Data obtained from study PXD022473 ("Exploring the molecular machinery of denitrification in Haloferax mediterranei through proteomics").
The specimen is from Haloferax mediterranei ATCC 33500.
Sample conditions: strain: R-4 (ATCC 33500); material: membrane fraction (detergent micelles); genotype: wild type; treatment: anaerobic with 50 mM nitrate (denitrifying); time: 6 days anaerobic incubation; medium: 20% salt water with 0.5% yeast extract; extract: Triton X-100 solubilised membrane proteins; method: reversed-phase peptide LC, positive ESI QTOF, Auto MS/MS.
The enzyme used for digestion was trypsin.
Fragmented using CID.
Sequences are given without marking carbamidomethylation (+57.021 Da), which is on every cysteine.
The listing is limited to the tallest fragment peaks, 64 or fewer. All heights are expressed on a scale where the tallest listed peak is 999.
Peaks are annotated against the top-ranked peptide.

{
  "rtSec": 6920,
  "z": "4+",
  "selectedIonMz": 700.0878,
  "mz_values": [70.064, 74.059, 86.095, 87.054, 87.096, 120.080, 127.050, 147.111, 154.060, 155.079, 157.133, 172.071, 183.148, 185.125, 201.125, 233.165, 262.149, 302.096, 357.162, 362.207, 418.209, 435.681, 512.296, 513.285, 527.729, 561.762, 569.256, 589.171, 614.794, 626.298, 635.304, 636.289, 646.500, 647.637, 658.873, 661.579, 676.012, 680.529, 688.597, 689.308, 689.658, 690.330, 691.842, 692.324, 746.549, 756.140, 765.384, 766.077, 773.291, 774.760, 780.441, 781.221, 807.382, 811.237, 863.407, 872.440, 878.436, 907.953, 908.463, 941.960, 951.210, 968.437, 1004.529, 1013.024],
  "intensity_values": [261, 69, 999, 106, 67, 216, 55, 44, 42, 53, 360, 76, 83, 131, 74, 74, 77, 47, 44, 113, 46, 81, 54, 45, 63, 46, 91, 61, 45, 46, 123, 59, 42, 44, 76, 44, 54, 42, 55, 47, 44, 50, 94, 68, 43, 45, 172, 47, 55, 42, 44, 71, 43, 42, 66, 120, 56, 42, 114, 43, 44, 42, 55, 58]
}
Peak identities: 70.064 imm. P; 74.059 imm. T; 86.095 imm. L/I; 120.080 imm. F; 157.133 a2; 185.125 b2; 262.149 y2; 302.096 internal DDA; 362.207 internal TLF; 418.209 y7^2; 512.296 y4; 561.762 y10^2; 626.298 y11-H2O^2; 635.304 y11^2; 691.842 y12^2; 765.384 y13^2; 773.291 b8; 872.440 y15^2; 907.953 y16^2; 1004.529 y18-NH3^2; 1013.024 y18^2
Plausible peptides: {"AIGDDDADPLATLFLFTADHADHLSR": "high"}
Formula: C123H185N33O42; Monoisotopic mass: 2796.3355 Da; Mass error: -4.8 ppm; Bonds covered: 11 of 25; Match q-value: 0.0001; Source protein: Probable thymidylate kinase (tmk, I3R6U2); Residues: 46-71; Species: Haloferax mediterranei; Precursor neutral mass: 2796.322 Da; Order taken from the database: A1-I2, G3-D8, P9-L10, T12-L13, T17-D19, H20-D22, H23-L24, S25-R26